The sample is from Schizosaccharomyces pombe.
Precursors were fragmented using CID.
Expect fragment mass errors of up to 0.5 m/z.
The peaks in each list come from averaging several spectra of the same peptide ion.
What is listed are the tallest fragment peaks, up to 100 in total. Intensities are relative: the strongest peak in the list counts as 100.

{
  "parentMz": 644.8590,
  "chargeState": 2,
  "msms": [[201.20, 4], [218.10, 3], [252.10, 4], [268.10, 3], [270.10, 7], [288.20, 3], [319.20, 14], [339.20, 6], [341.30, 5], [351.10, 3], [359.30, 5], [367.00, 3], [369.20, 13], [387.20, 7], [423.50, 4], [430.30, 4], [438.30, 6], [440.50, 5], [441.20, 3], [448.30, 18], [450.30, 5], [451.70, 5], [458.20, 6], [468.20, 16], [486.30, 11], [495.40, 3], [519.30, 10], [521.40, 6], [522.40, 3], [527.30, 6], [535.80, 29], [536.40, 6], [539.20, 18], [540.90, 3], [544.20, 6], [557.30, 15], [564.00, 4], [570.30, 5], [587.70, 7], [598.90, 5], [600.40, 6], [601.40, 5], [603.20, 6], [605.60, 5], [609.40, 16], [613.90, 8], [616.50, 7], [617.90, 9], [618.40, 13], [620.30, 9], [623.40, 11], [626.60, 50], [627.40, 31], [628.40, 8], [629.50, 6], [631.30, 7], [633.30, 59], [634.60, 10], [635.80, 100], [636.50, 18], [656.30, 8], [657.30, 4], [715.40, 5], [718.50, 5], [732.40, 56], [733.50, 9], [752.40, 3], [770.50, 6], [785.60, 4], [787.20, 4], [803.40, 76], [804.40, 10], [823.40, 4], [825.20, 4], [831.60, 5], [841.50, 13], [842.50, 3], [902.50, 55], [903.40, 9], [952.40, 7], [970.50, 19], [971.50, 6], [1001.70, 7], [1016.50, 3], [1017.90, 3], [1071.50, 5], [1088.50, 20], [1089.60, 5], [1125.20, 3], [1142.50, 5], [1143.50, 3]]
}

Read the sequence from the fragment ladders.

The precursor ion at m/z 644.8590 carries charge 2+, so its neutral mass is 1287.703 Da.

y series, C-terminal residue first, counted from water plus a proton (19.018):
y2 218.10: +199.08 = possibly A + K/Q
y3 319.20: +101.10 = T
y4 448.30: +129.10 = E
y5 519.30: +71.00 = A
y6 633.30: +114.00 = N
y7 732.40: +99.10 = V
y8 803.40: +71.00 = A
y9 902.50: +99.10 = V
y? 1088.50: +186.00 = possibly W, or A + D, or E + G, or S + V
Interval from the last y ion to the full peptide (MH+): 200.21 = possibly A + E, or C + P, or L/I + S, or T + V

b ions, from the N-terminus, starting at a proton (1.007):
b? 288.20: +287.19 = possibly M + R, or T + W
b? 387.20: +99.00 = V
b? 486.30: +99.10 = V
b? 557.30: +71.00 = A
b? 656.30: +99.00 = V
b? 770.50: +114.20 = N
b? 841.50: +71.00 = A
b? 970.50: +129.00 = E
Last b ion to whole peptide (MH+, less water): 300.20 = possibly H + Y, or N + W

The complement of y 1088.50 lies 86.98 from b 288.20: S

Together the steps give [gap 200.21]SVVAVNAET[gap 199.08], with each open stretch written as its mass.

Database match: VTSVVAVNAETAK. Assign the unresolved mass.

200.21 Da is VT, whose residues add up to 200.116.
199.08 Da is AK, whose residues add up to 199.132.
Peptide mass: 1287.703 Da (calculated).

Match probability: 0.99
Labelled peaks:
m/z 218.10: y2+
m/z 270.10: b3-H2O+
m/z 288.20: b3+
m/z 319.20: y3+
m/z 359.30: a4+
m/z 369.20: b4-H2O+
m/z 387.20: b4+
m/z 430.30: y4-H2O+
m/z 448.30: y4+
m/z 468.20: b5-H2O+
m/z 486.30: b5+
m/z 519.30: y5+
m/z 535.80: y11-H2O++
m/z 557.30: b6+
m/z 633.30: y6+
m/z 635.80: p-H2O++
m/z 656.30: b7+
m/z 657.30: b7+ isotope
m/z 715.40: y7-NH3+
m/z 732.40: y7+
m/z 733.50: y7+ isotope
m/z 752.40: b8-H2O+
m/z 770.50: b8+
m/z 803.40: y8+
m/z 804.40: y8+ isotope
m/z 823.40: b9-H2O+
m/z 841.50: b9+
m/z 842.50: b9+ isotope
m/z 902.50: y9+
m/z 903.40: y9+ isotope
m/z 970.50: b10+
m/z 971.50: b10+ isotope
m/z 1088.50: y11+
m/z 1089.60: y11+ isotope